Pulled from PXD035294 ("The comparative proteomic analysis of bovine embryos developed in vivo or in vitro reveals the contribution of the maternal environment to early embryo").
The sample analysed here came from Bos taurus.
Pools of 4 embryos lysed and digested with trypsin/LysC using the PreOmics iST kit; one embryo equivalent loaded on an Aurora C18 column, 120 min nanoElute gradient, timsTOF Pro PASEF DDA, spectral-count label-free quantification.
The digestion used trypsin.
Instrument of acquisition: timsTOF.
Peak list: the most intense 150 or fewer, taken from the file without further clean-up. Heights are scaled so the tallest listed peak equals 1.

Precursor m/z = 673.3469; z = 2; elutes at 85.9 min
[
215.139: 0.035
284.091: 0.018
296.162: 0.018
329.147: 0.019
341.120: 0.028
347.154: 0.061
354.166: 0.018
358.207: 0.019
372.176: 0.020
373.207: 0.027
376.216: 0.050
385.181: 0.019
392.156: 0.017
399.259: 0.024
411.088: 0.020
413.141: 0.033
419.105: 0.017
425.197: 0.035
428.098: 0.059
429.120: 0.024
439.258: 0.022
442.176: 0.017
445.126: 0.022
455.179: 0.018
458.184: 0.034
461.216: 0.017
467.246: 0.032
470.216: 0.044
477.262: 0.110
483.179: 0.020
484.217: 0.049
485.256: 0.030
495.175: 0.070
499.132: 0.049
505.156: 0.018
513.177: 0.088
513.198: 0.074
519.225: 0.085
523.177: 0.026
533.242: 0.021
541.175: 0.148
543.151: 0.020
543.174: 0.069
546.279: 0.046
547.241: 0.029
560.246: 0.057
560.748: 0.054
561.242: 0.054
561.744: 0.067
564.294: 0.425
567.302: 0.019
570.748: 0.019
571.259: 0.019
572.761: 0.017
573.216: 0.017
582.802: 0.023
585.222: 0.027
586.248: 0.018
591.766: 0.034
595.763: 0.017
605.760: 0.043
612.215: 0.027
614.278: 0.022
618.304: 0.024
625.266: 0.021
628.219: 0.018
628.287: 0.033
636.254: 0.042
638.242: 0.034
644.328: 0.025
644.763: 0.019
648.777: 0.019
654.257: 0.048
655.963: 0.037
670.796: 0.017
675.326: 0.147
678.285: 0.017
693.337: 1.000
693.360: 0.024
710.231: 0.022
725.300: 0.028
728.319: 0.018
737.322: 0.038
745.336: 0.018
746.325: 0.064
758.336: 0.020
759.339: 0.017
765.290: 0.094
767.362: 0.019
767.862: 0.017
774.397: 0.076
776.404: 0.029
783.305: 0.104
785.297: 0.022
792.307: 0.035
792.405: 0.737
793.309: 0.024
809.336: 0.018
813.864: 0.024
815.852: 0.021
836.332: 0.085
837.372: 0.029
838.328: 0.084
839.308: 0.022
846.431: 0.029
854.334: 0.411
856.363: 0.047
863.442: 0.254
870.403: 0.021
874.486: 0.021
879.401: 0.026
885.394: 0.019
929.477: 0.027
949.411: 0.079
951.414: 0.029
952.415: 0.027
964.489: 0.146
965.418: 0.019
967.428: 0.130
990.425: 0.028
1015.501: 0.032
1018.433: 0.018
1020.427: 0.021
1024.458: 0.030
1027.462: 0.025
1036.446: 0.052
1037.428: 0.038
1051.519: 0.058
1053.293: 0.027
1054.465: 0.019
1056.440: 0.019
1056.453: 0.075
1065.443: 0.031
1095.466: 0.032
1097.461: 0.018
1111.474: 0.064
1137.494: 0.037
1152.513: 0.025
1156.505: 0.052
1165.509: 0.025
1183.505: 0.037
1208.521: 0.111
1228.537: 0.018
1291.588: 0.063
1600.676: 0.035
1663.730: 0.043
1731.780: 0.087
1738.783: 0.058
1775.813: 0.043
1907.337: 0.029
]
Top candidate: QAEKPVESDSKK, strong, 90%
Modifications: none
Elemental formula: C56H96N16O22
Calculated mass: 1344.6885 Da
Precursor error: -6.9 ppm
Share of listed intensity explained: 33%
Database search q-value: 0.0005
Protein: Ryanodine receptor 2 (RYR2, E1BHV1)
Position in protein: 2043-2054
Observed mass: 1344.679 Da
Residues the ladder does not order: Q1-E3, K4-P5, D9-K12
Fragment annotation:
m/z 477.262: y4
m/z 564.294: y5
m/z 693.337: y6
m/z 792.405: y7
m/z 329.147: b3
m/z 546.279: y5-H2O
m/z 675.326: y6-H2O
m/z 774.397: y7-H2O
m/z 967.428: b9-NH3
m/z 484.217: b9-NH3++
m/z 1054.465: b10-NH3